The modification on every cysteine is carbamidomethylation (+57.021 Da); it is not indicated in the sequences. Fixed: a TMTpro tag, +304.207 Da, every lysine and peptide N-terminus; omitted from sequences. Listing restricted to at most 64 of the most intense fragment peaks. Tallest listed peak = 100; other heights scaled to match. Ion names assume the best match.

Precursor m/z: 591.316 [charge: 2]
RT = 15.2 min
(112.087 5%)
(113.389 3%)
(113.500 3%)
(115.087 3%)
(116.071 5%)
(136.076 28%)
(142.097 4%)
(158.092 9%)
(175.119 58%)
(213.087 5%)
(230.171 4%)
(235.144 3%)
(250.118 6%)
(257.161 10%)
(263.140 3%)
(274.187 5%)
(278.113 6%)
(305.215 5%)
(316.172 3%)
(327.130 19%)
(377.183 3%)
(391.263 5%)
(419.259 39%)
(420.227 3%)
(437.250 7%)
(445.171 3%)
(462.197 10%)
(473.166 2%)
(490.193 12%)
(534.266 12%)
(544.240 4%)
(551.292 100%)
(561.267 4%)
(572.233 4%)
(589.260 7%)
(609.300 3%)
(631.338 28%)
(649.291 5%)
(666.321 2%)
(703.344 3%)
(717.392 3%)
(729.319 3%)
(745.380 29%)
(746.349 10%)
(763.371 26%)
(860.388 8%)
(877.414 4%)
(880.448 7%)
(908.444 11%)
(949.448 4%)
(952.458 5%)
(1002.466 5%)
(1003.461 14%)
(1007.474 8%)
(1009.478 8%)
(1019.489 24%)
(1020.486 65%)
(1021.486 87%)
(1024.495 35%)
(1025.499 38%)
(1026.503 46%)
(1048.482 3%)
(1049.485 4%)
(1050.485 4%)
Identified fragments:
* 112.087 = imm(R-17)
* 136.076 = imm(Y)
* 158.092 = y1-17
* 175.119 = y1
* 213.087 = internal PD
* 235.144 = internal YV-28
* 250.118 = internal NY-28
* 257.161 = y2-17
* 263.140 = internal YV
* 274.187 = y2
* 278.113 = internal NY
* 305.215 = cleaved tag
* 327.130 = internal PDN
* 377.183 = internal NYV
* 391.263 = a1
* 419.259 = b1
* 420.227 = y3-17
* 437.250 = y3
* 490.193 = internal PDNY
* 534.266 = y4-17
* 551.292 = y4
* 589.260 = internal PDNYV
* 631.338 = b3
* 649.291 = y5-17
* 666.321 = y5
* 745.380 = b4
* 746.349 = y6-17
* 763.371 = y6
* 880.448 = a5
* 908.444 = b5
Leading candidate: NPDNYVR
Match confidence: 99%
PTMs: only the fixed ones | Theoretical neutral mass: 1180.6161 Da | Explained intensity: 52% | Cleavages seen: 6 of 6 | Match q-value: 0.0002 | Organism: Homo sapiens | Residues the ladder does not order: none

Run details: The sample is from Homo sapiens. Conditions of this sample: material: cells. The peptides come from proteins digested with trypsin. Fragmentation | HCD.